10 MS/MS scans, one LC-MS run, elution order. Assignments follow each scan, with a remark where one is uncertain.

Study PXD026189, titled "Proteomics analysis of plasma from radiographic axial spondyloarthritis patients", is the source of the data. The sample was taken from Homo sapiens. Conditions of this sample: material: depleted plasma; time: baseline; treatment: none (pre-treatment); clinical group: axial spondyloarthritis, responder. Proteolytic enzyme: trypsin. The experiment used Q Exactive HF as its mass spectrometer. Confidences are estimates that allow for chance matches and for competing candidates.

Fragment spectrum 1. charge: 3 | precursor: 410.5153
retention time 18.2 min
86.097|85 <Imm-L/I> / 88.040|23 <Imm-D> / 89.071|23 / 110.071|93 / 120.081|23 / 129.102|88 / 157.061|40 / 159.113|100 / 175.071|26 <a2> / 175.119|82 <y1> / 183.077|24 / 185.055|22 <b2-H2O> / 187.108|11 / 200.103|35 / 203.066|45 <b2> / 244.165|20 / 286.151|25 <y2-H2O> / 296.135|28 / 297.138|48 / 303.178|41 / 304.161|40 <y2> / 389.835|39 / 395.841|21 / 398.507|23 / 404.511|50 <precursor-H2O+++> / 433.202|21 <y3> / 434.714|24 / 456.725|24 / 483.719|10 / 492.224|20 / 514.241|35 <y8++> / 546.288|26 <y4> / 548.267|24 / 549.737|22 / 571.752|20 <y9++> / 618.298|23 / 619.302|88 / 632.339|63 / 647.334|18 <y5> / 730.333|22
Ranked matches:
  SDDKVTLEER and a calcium ion in place of two protons (+37.947 Da), position not fixed by the fragments - 0.90
Protein: Complement C3 (C3, P01024)

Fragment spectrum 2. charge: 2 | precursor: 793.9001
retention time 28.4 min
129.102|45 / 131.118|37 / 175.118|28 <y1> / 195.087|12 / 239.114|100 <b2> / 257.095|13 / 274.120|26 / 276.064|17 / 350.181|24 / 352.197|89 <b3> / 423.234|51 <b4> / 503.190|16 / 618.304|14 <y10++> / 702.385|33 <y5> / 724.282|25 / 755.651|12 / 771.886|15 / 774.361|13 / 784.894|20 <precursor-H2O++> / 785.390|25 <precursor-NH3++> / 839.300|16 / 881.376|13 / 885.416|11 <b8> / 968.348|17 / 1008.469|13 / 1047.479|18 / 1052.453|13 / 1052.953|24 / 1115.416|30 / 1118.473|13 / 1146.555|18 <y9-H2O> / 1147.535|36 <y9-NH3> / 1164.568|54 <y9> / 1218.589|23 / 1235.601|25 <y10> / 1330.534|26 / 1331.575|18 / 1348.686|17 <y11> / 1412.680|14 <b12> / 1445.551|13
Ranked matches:
  THLAPYSDELRQ(+0.98)R - 0.80

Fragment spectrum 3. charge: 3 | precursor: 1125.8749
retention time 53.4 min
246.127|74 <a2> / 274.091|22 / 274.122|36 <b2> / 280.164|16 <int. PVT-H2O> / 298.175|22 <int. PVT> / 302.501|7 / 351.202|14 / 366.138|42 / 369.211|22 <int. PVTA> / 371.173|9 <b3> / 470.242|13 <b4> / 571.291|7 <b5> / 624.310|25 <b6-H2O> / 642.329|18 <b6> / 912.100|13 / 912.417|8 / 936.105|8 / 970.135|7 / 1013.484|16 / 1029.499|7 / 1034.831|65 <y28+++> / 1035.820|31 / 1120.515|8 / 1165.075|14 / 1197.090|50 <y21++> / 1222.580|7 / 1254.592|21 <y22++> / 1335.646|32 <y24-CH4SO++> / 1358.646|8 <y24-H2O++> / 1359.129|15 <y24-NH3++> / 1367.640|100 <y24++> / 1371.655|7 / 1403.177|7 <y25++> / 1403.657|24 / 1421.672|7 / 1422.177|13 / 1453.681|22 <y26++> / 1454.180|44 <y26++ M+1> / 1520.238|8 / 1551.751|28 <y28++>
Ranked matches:
  C(+57.02)LPVTAPEN(+0.98)GKIVSSAM(+15.99)EPDREYHFGQAVR - 0.50

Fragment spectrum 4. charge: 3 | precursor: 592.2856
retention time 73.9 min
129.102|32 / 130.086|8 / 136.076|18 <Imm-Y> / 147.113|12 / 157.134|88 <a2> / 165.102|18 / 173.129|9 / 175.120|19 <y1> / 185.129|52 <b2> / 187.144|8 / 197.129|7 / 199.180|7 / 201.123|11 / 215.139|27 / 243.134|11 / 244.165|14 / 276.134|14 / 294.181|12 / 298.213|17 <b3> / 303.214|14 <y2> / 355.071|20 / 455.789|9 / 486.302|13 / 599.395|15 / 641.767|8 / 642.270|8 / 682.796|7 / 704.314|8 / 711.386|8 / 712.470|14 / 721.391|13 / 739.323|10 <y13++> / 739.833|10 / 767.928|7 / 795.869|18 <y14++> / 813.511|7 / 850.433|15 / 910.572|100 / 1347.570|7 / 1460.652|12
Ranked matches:
  ALLAYAFALAGNQDKR with an iron(III) ion in place of three protons (+52.911 Da); the site is not settled - 0.40

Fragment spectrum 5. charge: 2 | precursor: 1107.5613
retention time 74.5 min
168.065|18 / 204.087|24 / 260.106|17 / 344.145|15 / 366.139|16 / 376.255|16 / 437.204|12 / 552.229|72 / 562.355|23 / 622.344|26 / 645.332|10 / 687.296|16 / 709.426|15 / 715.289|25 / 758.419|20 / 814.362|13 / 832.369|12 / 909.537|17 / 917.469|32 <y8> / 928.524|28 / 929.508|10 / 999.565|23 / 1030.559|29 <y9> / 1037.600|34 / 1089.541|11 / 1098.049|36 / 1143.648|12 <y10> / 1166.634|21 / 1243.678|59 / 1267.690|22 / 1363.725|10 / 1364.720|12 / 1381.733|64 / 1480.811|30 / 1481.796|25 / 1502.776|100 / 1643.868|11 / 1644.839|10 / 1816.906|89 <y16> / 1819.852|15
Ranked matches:
  GLARSNLDEDIIAEENIVSR - 0.60

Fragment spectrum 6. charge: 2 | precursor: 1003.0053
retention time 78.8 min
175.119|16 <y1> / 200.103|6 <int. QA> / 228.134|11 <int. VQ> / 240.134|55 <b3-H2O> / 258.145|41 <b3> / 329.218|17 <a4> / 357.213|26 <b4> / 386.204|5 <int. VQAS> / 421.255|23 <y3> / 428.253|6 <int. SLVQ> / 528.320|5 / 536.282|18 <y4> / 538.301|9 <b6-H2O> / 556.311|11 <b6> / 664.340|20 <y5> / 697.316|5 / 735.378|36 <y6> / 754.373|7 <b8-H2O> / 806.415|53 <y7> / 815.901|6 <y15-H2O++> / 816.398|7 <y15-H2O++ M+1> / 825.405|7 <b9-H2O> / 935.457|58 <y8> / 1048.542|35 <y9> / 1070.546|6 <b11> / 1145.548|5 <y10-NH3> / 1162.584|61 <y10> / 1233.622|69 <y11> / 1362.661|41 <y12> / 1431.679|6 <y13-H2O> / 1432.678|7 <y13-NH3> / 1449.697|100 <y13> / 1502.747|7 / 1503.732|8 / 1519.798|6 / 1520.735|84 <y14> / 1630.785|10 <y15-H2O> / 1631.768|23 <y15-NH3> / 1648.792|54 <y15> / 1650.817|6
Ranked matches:
  GSLVQASEANLQ(+0.98)AAQDFVR - 0.99
Modified residues: deamidation on Q12; Molecular formula: C85H137N25O31; Calculated monoisotopic mass: 2003.9912 Da; Precursor mass error: +2.4 ppm; Explained intensity: 96%; Cleavages seen: 15 of 18; Protein: Inter-alpha-trypsin inhibitor heavy chain H1 (ITIH1, P19827); Order taken from the database: G1-L3, F17-V18

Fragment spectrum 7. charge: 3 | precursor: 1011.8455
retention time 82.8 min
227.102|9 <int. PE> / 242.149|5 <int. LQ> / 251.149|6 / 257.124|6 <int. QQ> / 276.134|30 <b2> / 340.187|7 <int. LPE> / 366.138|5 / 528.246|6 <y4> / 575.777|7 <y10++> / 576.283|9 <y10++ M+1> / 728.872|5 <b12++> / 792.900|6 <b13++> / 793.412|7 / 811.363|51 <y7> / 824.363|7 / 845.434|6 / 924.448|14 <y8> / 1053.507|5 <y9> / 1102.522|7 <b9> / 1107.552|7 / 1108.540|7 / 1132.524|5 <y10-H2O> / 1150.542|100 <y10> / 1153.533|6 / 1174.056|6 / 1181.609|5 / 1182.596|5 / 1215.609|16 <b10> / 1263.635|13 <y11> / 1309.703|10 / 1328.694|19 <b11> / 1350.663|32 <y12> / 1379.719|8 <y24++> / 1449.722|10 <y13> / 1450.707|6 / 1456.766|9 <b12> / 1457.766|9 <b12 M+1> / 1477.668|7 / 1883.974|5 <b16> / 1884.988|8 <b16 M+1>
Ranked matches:
  FQVDNNN(+0.98)RLLLQQVSLPELPGEYSMK - 0.35
  FQVDN(+0.98)NNRLLLQQVSLPELPGEYSMK - 0.35
  FQVDNN(+0.98)NRLLLQQVSLPELPGEYSMK - 0.25
The fragments leave the site open.
Protein: Alpha-2-macroglobulin (A2M, P01023)

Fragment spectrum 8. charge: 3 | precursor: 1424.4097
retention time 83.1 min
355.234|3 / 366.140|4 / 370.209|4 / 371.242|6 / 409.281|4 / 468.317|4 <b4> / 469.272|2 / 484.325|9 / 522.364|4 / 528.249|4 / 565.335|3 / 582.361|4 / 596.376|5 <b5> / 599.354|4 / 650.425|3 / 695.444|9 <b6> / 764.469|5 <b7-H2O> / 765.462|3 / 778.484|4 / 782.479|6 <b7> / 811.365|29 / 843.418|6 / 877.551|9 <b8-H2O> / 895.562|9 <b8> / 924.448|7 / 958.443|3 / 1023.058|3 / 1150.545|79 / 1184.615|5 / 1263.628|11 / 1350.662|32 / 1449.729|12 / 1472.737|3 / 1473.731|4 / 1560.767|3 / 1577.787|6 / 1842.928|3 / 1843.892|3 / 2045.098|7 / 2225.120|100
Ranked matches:
  LLLQQVSLPEVPGEYSM(+15.99)SVTGEGC(+57.02)VYLQTSLKYNILPK isolated at M+1 - 0.25
  LLLQQVSLPEVP(+15.99)GEYSMSVTGEGC(+57.02)VYLQTSLKYNILPK isolated at M+1 - 0.20
  LLLQQVSLPEVPGEYSMSVTGEGC(+57.02)VYLQTSLKYNILP(+15.99)K isolated at M+1 - 0.10
The fragments leave the site open.

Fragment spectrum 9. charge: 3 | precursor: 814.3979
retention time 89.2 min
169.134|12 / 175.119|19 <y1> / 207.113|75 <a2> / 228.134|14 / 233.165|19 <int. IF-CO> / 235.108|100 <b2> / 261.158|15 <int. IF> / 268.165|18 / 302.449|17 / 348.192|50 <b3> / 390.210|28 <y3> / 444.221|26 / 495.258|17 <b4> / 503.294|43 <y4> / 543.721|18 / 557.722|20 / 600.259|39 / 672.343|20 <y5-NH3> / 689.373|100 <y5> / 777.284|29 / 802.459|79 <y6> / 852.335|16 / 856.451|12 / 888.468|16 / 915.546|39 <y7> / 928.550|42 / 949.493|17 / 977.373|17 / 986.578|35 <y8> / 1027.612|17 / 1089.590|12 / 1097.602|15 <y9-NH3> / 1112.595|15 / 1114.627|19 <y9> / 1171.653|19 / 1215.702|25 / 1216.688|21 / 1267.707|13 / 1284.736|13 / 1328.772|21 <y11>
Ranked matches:
  AYIFIDEAHITQALIWLSQR with an iron(III) ion in place of three protons (+52.911 Da) (unlocalised) - 0.90
Protein: Alpha-2-macroglobulin (A2M, P01023)

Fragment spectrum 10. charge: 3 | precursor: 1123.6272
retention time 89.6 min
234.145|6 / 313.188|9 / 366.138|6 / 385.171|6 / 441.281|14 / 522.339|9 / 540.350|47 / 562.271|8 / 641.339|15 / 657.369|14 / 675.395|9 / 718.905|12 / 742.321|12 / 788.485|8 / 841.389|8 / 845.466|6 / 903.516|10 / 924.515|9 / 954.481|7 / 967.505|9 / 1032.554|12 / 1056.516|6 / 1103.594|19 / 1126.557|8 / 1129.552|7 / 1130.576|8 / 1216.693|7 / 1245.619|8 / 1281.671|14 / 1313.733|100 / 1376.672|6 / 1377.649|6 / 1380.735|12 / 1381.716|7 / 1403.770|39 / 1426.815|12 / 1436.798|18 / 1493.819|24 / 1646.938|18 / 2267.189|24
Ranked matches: unidentified